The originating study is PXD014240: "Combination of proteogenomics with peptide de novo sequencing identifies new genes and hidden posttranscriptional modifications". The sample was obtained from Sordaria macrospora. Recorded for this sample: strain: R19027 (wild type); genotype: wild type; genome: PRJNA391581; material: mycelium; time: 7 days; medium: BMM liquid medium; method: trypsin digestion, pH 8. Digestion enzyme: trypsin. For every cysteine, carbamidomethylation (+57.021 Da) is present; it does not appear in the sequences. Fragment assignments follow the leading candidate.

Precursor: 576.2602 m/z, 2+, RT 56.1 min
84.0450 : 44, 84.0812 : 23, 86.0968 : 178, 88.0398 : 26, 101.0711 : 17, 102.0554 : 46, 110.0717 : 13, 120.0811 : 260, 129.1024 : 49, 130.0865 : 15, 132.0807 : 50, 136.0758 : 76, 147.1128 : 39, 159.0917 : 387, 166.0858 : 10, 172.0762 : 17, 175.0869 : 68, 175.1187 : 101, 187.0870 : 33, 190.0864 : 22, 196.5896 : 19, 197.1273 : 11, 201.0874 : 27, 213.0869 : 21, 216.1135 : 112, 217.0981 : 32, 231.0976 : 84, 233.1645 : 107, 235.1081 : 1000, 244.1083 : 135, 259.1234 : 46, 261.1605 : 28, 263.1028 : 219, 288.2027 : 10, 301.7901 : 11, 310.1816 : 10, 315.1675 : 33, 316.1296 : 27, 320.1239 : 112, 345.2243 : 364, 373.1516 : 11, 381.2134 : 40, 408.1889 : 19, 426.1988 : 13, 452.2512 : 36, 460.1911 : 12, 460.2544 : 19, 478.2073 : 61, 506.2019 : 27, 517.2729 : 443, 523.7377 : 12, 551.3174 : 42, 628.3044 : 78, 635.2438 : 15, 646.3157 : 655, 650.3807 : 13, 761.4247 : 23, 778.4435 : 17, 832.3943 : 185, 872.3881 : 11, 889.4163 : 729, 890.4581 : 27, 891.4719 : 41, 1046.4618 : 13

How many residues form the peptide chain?
It contains 10 residues.

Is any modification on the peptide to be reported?
No, nothing to report.

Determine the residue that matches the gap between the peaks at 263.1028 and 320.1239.
Taking the difference yields 57.0211, in agreement with glycine (G), residue mass 57.0215.

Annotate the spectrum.
y1 +R at 175.1187; y2 +L at 288.2027; y3 +G at 345.2243; y4 +D at 460.2544; y5 +G at 517.2729; y6 +E at 646.3157; y7 +W at 832.3943; y8 +G at 889.4163; b2 +DF at 263.1028; b3 +G at 320.1239; b4 +W at 506.2019; b5 +E at 635.2438; y6-H2O at 628.3044; y7-NH3^2 at 408.1889; y8-NH3 at 872.3881; a1 at 88.0398; a2 at 235.1081; a4 at 478.2073; int. GW-CO at 216.1135; int. GW at 244.1083; int. WE at 316.1296; int. GWE at 373.1516; imm. E-H2O at 84.0450; imm. L/I at 86.0968; imm. E at 102.0554; imm. F at 120.0811; imm. W at 159.0917

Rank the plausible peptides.
1. DFGWEGDGLR	firm

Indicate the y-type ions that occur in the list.
y1, y2, y3, y4, y5, y6, y7 and y8.

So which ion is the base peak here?
The signal at m/z 235.1081 corresponds to a2, namely the first 2 residues (DF), charge 1+, minus CO.